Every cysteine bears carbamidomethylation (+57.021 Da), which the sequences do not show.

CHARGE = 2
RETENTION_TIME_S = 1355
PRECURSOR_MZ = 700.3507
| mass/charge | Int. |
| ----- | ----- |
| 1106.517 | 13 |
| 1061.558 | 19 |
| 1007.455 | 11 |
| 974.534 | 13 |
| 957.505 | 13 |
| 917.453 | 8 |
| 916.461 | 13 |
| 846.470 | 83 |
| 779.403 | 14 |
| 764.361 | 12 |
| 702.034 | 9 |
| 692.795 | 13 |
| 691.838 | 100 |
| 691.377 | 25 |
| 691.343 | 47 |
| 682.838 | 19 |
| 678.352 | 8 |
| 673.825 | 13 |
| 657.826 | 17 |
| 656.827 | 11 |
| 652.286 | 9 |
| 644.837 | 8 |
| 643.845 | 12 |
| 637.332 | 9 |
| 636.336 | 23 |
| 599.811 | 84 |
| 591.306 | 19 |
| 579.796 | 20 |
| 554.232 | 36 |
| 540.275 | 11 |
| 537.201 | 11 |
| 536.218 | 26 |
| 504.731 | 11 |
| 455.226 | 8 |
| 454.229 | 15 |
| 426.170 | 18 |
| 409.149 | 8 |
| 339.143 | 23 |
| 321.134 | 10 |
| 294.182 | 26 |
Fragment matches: 294.182 (y2), 636.336 (y5), 846.470 (y7), 974.534 (y8), 1061.558 (y9), 599.811 (y10 2+), 656.827 (y11 2+), 339.143 (b3), 426.170 (b4), 554.232 (b5), 764.361 (b7), 1007.455 (b9), 1106.517 (b10), 957.505 (y8-NH3), 591.306 (y10-NH3 2+), 321.134 (b3-H2O), 409.149 (b4-NH3), 536.218 (b5-H2O), 537.201 (b5-NH3), 691.343 (precursor-H2O 2+), 691.838 (precursor-NH3 2+), 454.229 (internal PIQD)
Top hit: SNHSQPIQDVFK, 0.99
Modifications: none; Molecular formula: C61H94N18O20; Share of listed intensity explained: 73%; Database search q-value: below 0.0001; Precursor neutral mass: 1398.687 Da; Residues whose order the peaks leave open: P6-I7, Q8-D9, F11-K12

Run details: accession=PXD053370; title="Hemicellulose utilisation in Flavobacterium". The sample analysed here came from Flavobacterium sp. F52. Cleaved with trypsin. The spectra were recorded on Orbitrap Fusion.